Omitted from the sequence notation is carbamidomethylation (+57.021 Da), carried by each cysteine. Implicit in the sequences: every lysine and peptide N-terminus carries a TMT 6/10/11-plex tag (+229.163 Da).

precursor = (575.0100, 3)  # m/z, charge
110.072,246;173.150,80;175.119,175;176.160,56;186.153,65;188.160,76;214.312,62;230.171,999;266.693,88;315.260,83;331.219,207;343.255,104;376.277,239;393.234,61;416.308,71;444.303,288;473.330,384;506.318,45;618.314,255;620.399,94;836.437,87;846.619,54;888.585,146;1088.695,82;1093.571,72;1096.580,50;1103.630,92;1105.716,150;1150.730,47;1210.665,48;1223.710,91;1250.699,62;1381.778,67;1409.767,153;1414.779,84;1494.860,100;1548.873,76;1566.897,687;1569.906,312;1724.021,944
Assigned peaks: 376.277 = y1+, 473.330 = y2+, 620.399 = y3+, 1105.716 = y5+, 343.255 = b1+, 618.314 = b3+, 1103.630 = b5+, 1250.699 = b6+, 1088.695 = y5-NH3+, 315.260 = a1+, 230.171 = whole tag
Proposed peptides:
1. LCDQKFPK 0.99
PTMs: only the fixed ones | Elemental formula: C70[13C]12H134N15[15N]3O19S | Precursor error: -1.5 ppm | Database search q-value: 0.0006 | Source protein: Suppressor of SWI4 1 homolog (PPAN, Q9NQ55) | Position in protein: 431-438 | Observed mass: 1722.008 Da | Stretches of unproven order: C2-D3, Q4-K5

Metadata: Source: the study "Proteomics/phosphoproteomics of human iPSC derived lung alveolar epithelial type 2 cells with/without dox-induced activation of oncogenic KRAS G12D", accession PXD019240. Organism: Homo sapiens. Sample conditions: strain: iPSC line with NKX2-1 GFP and SFTPC tdTomato reporters; material: iPSC-derived alveolar epithelial type 2 cells; genotype: doxycycline-inducible KRAS G12D in AAVS1; extract: whole proteome; tmt mix: doxycycline vs vehicle. For digestion, trypsin was used. Analysis was carried out on Q Exactive HF-X. Fragment peaks have been charge-reduced to 1+ wherever their charge could be determined.